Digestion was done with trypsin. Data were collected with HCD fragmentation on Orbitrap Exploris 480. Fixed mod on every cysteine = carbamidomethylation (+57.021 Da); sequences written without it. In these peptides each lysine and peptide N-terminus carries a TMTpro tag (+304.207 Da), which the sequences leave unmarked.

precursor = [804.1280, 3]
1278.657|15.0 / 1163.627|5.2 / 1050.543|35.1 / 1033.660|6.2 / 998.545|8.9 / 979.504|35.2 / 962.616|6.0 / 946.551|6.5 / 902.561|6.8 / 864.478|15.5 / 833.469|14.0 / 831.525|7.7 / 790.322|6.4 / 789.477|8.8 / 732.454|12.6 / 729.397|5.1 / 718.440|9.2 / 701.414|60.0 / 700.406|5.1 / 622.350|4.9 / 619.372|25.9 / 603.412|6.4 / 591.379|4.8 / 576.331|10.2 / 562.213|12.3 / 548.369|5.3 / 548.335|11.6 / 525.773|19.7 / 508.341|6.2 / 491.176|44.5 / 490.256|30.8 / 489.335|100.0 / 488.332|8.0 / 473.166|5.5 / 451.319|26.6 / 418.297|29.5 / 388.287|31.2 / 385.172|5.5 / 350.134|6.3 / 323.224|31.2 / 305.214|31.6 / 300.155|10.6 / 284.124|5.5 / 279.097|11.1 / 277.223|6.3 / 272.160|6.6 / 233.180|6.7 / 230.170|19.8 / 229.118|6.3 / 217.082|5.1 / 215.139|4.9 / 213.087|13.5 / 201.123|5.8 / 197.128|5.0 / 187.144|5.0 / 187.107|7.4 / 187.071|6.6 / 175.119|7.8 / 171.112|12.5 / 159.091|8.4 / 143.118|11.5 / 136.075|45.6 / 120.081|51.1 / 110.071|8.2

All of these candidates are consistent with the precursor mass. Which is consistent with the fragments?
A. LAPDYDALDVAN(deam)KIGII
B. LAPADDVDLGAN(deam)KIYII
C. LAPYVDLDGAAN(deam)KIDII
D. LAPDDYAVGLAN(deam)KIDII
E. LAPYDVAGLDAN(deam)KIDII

Candidate A, LAPDYDALDVAN(deam)KIGII.

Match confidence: 98%
Fragment ions: {"y6": 962.62, "y7": 1033.66, "b1": 418.30, "b2": 489.34, "b4": 701.41, "b5": 864.48, "b6": 979.50, "b7": 1050.54, "b8": 1163.63, "b9": 1278.66, "b13^2": 998.55, "APD internal": 284.12, "DAL internal": 300.16, "YDA internal": 350.13, "PDYD internal": 491.18, "PDYDA internal": 562.21, "KIG internal": 603.41, "AN(deam)K internal": 619.37, "VAN(deam)K internal": 718.44, "AN(deam)KI internal": 732.45, "imm(Y)": 136.08, "tag ion": 305.21}